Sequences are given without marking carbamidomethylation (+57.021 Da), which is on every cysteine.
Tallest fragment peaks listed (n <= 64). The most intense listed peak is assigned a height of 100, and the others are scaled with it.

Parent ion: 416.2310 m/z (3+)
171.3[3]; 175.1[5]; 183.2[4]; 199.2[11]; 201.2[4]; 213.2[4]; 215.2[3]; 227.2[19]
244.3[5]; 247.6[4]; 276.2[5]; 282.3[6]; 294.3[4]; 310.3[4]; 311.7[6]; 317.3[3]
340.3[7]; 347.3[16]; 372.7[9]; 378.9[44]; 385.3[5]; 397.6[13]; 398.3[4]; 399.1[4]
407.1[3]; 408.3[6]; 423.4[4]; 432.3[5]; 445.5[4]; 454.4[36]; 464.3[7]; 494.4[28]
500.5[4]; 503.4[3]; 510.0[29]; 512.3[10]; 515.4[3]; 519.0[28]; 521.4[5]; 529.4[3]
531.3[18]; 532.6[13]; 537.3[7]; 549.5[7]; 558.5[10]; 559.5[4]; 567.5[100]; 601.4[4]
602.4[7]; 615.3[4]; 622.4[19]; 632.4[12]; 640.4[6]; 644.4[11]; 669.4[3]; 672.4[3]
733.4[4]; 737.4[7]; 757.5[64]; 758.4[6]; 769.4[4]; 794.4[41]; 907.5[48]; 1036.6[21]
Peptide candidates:
  IPELGDKFATR - 99%
Modified residues: none
Molecular formula: C56H91N15O17
Mass error: -0.5 ppm
Bond coverage: 10 of 10
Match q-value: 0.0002
Residues the ladder does not order: none
Labelled peaks:
m/z 175.1: y(1)
m/z 183.2: a(2)
m/z 227.2: b(4)++
m/z 276.2: y(2)
m/z 311.7: y(5)++
m/z 340.3: b(3)
m/z 347.3: y(3)
m/z 378.9: y(10)+++
m/z 397.6: y(7)++
m/z 454.4: y(8)++
m/z 494.4: y(4)
m/z 510.0: y(9)-H2O++
m/z 519.0: y(9)++
m/z 558.5: y(10)-H2O++
m/z 567.5: y(10)++
m/z 622.4: y(5)
m/z 737.4: y(6)
m/z 794.4: y(7)
m/z 907.5: y(8)
m/z 1036.6: y(9)

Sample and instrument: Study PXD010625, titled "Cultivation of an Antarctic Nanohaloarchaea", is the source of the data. The sample: run type: fraction series; organism: Candidatus Nanohaloarchaeum antarcticus with Halorubrum lacusprofundi (enrichment co-culture); material: cells (whole cell protein extract); extract: SDS-PAGE gel slice, in-gel trypsin digest; fraction: gel slice below 52 kDa. Protease for the digest: trypsin. The instrument used was Orbitrap Fusion Lumos. The fragment scans are low resolution (about ±0.5 m/z).